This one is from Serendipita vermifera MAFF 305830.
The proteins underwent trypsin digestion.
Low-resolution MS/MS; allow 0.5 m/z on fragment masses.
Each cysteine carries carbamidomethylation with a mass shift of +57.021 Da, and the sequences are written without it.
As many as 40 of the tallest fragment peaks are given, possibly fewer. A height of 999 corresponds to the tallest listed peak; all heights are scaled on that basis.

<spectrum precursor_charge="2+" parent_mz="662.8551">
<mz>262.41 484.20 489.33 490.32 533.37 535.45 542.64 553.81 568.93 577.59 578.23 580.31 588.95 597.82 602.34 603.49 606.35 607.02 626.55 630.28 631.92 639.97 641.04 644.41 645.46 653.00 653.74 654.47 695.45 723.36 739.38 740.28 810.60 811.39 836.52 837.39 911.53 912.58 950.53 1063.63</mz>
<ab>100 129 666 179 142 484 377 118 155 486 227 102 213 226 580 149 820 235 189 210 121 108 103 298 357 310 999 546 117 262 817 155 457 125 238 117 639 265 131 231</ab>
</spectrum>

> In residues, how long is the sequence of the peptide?
A total of 13 residues.

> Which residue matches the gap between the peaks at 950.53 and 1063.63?
Delta = 113.10; match: leucine or isoleucine (L/I) (residue mass 113.08).

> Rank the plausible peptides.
{"IGAGDTAHINLSR": "confident, 99%"}

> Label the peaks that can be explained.
m/z 489.33: y4
m/z 490.32: y4 iso1
m/z 542.64: y10++
m/z 568.93: y11-H2O++
m/z 602.34: y5
m/z 603.49: y5 iso1
m/z 606.35: y12++
m/z 653.74: precursor-H2O++
m/z 723.36: b8
m/z 739.38: y6
m/z 740.28: y6 iso1
m/z 810.60: y7
m/z 836.52: b9
m/z 837.39: b9 iso1
m/z 911.53: y8
m/z 912.58: y8 iso1
m/z 950.53: b10
m/z 1063.63: b11

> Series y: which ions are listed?
y4, y5, y6, y7, y8, y10 and y12.